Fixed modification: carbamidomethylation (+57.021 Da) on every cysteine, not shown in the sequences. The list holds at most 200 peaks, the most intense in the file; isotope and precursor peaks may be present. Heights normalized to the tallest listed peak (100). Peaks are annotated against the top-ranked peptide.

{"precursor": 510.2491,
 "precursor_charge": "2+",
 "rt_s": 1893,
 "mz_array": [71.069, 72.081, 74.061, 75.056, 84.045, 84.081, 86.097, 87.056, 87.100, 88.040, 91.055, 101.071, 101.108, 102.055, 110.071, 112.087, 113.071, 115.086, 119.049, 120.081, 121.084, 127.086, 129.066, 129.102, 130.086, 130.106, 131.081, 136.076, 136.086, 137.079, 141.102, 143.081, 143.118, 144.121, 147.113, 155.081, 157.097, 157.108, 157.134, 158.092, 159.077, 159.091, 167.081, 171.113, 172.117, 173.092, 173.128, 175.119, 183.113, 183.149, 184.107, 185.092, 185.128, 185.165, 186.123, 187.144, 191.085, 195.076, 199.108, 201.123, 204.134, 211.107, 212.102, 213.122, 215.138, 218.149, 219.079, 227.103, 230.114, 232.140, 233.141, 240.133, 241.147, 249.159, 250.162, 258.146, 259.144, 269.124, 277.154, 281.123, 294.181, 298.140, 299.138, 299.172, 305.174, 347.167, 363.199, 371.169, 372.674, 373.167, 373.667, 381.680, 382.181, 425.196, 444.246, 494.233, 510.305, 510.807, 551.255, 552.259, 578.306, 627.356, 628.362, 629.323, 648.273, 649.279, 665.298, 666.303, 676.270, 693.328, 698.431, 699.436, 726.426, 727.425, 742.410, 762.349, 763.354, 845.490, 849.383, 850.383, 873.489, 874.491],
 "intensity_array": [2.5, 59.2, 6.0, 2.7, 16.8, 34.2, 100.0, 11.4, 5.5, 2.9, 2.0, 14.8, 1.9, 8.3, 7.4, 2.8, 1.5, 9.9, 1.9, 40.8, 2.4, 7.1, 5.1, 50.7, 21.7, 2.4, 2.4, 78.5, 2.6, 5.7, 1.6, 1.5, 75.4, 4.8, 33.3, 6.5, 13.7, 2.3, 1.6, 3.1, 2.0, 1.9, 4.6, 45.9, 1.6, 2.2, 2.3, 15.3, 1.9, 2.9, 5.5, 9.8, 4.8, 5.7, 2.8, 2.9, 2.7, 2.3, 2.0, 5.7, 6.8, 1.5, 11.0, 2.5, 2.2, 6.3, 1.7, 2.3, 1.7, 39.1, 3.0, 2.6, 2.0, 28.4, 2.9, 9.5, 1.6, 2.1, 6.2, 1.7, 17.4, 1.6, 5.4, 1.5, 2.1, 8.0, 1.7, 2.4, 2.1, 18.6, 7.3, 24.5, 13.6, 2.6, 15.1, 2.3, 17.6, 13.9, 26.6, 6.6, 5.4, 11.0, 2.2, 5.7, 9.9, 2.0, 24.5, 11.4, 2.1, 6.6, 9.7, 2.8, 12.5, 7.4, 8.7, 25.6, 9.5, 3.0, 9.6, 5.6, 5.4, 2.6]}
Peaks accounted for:
- y1 +R, 175.12
- y2 +G, 232.14
- y3 +D, 347.17
- y4 +F, 494.23
- y5 +G, 551.26
- y6 +N, 665.30
- y7 +P, 762.35
- y7 2+, 381.68
- y8 +S, 849.38
- y8 2+, 425.20
- b2 +GI, 171.11
- b3 +S, 258.15
- y1-H2O, 157.11
- y1-NH3, 158.09
- y6-NH3, 648.27
- y7-H2O 2+, 372.67
- y7-NH3 2+, 373.17
- b3-H2O, 240.13
- a2, 143.12
- internal SP-CO, 157.10
- internal SP-H2O, 167.08
- internal IS-CO, 173.13
- internal IS-H2O, 183.11
- internal PN-CO, 184.11
- internal SP, 185.09
- internal IS, 201.12
- internal PN, 212.10
- internal PNG, 269.12
- immonium L/I, 86.10
- immonium N, 87.06
- immonium D, 88.04
- immonium R-NH3, 112.09
- immonium F, 120.08
- immonium L/I iso1, 87.10
- immonium F iso1, 121.08
- a2 iso1, 144.12
- b2 iso1, 172.12
- y2 iso1, 233.14
- y7-NH3 2+ iso1, 373.67
- y7 2+ iso1, 382.18
- y5 iso1, 552.26
- y6-NH3 iso1, 649.28
- y6 iso1, 666.30
- y7 iso1, 763.35
- y8 iso1, 850.38
Proposed peptide: GISPNGFDGR
Estimated confidence: secure
Modifications: none | Chemical formula: C43H66N14O15 | Error: +0.4 ppm | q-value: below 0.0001 | Protein match: Ribosomal protein L5 (rpl5, G9FI73) | Location: 117-126 | Neutral mass: 1018.484 Da | Order not fixed by the main ion series: G1-I2

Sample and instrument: Taxon: Phaeocystis antarctica. The digest was prepared with trypsin. The instrument in this experiment was Q Exactive.